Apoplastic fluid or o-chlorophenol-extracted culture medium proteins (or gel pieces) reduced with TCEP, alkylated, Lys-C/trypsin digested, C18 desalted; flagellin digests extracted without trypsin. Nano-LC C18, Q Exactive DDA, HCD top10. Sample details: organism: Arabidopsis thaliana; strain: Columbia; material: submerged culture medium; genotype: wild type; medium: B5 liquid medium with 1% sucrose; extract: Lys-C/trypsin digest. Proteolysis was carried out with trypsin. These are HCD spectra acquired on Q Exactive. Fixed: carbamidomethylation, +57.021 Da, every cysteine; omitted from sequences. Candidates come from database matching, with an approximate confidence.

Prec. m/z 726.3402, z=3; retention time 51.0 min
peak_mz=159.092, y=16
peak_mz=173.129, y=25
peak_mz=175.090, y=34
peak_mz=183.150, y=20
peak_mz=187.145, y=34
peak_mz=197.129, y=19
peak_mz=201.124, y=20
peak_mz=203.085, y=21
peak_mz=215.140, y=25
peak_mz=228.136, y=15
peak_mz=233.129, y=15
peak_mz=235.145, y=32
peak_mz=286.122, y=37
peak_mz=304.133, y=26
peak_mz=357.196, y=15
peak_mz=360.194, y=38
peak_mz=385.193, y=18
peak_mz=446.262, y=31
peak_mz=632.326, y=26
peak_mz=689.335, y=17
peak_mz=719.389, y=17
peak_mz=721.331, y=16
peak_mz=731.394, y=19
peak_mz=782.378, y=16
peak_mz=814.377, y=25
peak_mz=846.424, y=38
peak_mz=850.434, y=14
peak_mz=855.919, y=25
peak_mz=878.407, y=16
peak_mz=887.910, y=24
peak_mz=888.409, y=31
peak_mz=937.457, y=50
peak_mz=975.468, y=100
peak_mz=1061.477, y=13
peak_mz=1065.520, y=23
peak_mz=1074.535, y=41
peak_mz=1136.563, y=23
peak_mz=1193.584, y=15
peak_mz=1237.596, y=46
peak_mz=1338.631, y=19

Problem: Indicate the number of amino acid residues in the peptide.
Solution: 19 residues in total.

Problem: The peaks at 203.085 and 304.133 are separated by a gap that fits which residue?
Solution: The difference is 101.048, which corresponds to threonine (T), residue mass 101.048.

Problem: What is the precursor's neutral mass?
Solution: Mass (neutral) 2175.999 Da, computed as (m/z − 1.00728) × 3.

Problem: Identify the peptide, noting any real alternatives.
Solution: AMTVFWSAM[Oxidation]AQSMTSRPMK
Conf.: high
Could also be: none

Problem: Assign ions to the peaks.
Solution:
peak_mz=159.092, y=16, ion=imm(W)
peak_mz=173.129, y=25, ion=unassigned
peak_mz=175.090, y=34, ion=a2
peak_mz=183.150, y=20, ion=unassigned
peak_mz=187.145, y=34, ion=unassigned
peak_mz=197.129, y=19, ion=unassigned
peak_mz=201.124, y=20, ion=unassigned
peak_mz=203.085, y=21, ion=b2
peak_mz=215.140, y=25, ion=unassigned
peak_mz=228.136, y=15, ion=unassigned
peak_mz=233.129, y=15, ion=unassigned
peak_mz=235.145, y=32, ion=unassigned
peak_mz=286.122, y=37, ion=b3-H2O
peak_mz=304.133, y=26, ion=b3
peak_mz=357.196, y=15, ion=y3-H2O
peak_mz=360.194, y=38, ion=y6(2+)
peak_mz=385.193, y=18, ion=b4-H2O
peak_mz=446.262, y=31, ion=unassigned
peak_mz=632.326, y=26, ion=unassigned
peak_mz=689.335, y=17, ion=y13-CH4SO(2+)
peak_mz=719.389, y=17, ion=y6
peak_mz=721.331, y=16, ion=y13(2+)
peak_mz=731.394, y=19, ion=unassigned
peak_mz=782.378, y=16, ion=y14-CH4SO(2+)
peak_mz=814.377, y=25, ion=y14(2+)
peak_mz=846.424, y=38, ion=unassigned
peak_mz=850.434, y=14, ion=y7
peak_mz=855.919, y=25, ion=unassigned
peak_mz=878.407, y=16, ion=unassigned
peak_mz=887.910, y=24, ion=y15(2+)
peak_mz=888.409, y=31, ion=y15(2+) M+1
peak_mz=937.457, y=50, ion=y8
peak_mz=975.468, y=100, ion=unassigned
peak_mz=1061.477, y=13, ion=unassigned
peak_mz=1065.520, y=23, ion=y9
peak_mz=1074.535, y=41, ion=unassigned
peak_mz=1136.563, y=23, ion=y10
peak_mz=1193.584, y=15, ion=unassigned
peak_mz=1237.596, y=46, ion=unassigned
peak_mz=1338.631, y=19, ion=unassigned

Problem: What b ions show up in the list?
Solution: b2 and b3.